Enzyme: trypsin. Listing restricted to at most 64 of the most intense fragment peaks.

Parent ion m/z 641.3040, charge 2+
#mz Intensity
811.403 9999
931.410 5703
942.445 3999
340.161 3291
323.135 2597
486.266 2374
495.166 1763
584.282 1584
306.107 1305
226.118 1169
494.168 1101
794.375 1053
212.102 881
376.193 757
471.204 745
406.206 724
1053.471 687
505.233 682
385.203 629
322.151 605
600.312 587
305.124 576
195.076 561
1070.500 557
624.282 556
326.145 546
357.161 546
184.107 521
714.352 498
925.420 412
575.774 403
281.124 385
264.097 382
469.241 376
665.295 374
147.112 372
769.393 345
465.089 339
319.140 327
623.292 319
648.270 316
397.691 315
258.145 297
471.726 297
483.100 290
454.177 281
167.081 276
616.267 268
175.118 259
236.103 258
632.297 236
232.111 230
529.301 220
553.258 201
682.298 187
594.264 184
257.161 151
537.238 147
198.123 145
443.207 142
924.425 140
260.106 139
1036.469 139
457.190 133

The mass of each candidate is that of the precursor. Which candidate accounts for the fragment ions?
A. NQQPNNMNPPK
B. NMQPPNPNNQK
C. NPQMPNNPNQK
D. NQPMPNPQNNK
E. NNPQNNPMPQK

C - NPQMPNNPNQK.

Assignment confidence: secure, 99%
Fragment assignments: y(1) (147.11), y(4) (486.27), y(5) (600.31), y(6) (714.35), y(7) (811.40), y(7)++ (406.21), y(8) (942.45), y(8)++ (471.73), y(9) (1070.50), y(10)++ (584.28), b(2) (212.10), b(3) (340.16), b(4) (471.20), b(6) (682.30), y(2)-H2O (257.16), y(2)-NH3 (258.15), y(4)-NH3 (469.24), y(7)-NH3 (794.38), y(7)-NH3++ (397.69), y(8)-NH3 (925.42), y(9)-NH3 (1053.47), y(10)-NH3++ (575.77), b(2)-NH3 (195.08), b(3)-H2O (322.15), b(3)-NH3 (323.14), b(4)-NH3 (454.18), a(2) (184.11), a(4) (443.21), precursor-H2O++ (632.30), internal PQ-CO (198.12), internal PQ (226.12), internal QM-CO (232.11), internal QM (260.11), internal PNN (326.15), internal PQM (357.16), internal PNNPN (537.24), internal PNNPNQ (665.30)